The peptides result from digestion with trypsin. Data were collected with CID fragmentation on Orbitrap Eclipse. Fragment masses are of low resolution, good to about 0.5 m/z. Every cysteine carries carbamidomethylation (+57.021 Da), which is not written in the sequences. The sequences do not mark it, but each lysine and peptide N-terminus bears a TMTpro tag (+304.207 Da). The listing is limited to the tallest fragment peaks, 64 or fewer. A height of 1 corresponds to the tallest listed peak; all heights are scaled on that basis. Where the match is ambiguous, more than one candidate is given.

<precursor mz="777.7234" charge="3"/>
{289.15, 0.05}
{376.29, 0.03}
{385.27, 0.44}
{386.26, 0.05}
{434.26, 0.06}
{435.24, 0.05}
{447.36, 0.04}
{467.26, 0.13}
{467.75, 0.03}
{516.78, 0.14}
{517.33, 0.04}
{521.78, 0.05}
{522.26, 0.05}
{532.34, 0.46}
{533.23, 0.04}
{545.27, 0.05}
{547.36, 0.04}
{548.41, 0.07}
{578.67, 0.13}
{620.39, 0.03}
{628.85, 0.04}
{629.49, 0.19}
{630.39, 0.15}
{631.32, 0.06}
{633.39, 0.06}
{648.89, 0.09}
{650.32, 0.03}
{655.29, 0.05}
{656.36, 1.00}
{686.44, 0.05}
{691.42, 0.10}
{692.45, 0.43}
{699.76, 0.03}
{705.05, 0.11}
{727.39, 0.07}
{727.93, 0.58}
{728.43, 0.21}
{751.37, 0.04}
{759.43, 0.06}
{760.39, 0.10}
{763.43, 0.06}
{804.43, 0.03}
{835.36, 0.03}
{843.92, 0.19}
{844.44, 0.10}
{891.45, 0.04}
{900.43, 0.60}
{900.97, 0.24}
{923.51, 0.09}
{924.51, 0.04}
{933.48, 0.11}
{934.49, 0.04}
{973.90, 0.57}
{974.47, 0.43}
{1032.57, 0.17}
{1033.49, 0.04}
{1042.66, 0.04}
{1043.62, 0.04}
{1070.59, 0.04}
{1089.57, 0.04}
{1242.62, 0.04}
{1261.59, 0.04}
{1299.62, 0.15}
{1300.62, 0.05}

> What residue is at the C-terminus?
Arginine (R)

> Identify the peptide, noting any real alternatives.
1) AAGEGNEVGGDFYDLFPIR (almost certain, 99%)

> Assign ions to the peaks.
376.29 is b1; 385.27 is y3; 386.26 is y3 M+1; 447.36 is b2; 467.26 is b7²⁺; 516.78 is b8²⁺; 532.34 is y4; 533.23 is y4 M+1; 545.27 is b9²⁺; 633.39 is b4; 650.32 is y11²⁺; 705.05 is b12²⁺; 760.39 is y6; 804.43 is b6; 843.92 is b14²⁺; 891.45 is b15-H2O²⁺; 900.43 is b15²⁺; 923.51 is y7; 924.51 is y7 M+1; 933.48 is b7; 934.49 is b7 M+1; 973.90 is b16²⁺; 1032.57 is b8; 1033.49 is b8 M+1; 1070.59 is y8; 1089.57 is b9; 1242.62 is y10; 1261.59 is b11; 1299.62 is y11; 1300.62 is y11 M+1

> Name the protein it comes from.
SpoIIE family protein phosphatase (J4032_08900, A0ABY3WGE1), residues 669 to 687; it is shared, with other genes numbering 1.